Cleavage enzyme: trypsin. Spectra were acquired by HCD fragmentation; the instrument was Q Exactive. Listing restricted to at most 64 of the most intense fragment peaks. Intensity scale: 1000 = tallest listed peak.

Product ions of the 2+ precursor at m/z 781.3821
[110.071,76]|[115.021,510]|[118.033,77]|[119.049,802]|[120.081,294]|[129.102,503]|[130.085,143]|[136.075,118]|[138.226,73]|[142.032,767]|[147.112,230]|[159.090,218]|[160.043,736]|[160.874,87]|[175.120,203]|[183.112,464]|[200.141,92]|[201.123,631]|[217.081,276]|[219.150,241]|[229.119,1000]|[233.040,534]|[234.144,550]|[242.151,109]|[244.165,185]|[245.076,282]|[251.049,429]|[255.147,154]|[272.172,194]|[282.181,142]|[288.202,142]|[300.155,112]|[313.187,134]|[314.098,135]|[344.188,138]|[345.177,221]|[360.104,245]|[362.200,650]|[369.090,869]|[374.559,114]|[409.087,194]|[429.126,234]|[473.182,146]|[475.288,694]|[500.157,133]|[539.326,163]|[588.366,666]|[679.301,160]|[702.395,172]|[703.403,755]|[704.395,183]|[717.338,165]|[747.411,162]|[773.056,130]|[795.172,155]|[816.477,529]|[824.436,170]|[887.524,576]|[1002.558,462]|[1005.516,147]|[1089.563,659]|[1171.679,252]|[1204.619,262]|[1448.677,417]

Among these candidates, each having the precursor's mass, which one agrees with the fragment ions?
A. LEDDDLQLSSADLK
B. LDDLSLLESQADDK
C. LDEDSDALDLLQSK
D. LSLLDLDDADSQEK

The answer is C.

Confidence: 99%
Labelled peaks: 129.102 (y1-H2O); 130.085 (y1-NH3); 147.112 (y1); 201.123 (a2); 217.081 (DE-CO internal); 229.119 (b2); 234.144 (y2); 242.151 (LQ internal); 245.076 (DE internal); 300.155 (DAL internal); 344.188 (y3-H2O); 345.177 (y3-NH3); 360.104 (DED internal); 362.200 (y3); 473.182 (b4); 475.288 (y4); 588.366 (y5); 703.403 (y6); 816.477 (y7); 887.524 (y8); 1002.558 (y9); 1089.563 (y10); 1204.619 (y11); 1448.677 (y13)